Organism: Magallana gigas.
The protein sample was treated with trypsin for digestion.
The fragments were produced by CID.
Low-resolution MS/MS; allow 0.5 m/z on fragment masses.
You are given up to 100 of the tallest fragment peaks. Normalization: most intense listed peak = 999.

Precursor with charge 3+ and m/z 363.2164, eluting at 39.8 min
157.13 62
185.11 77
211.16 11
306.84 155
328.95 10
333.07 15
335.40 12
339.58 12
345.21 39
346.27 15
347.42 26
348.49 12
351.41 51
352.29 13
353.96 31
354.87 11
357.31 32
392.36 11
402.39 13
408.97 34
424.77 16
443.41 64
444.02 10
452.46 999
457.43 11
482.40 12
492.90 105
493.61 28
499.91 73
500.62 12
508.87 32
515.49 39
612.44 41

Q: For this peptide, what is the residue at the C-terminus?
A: K = lysine.

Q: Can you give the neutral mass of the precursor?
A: The expression (m/z − 1.00728) × 3 evaluates to 1086.627 Da.

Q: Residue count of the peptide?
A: Residues: 10.

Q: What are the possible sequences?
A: ALSLDKLAEK, 99%

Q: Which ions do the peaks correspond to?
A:
  347.42 y3 +AEK
  408.97 y7++
  452.46 y8++ +S
  508.87 y9++ +L
  185.11 b2 +AL
  499.91 y9-H2O++
  157.13 a2

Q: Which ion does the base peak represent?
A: Ion: y8++. m/z: 452.46. Corresponds to the last 8 residues (SLDKLAEK), charge 2+.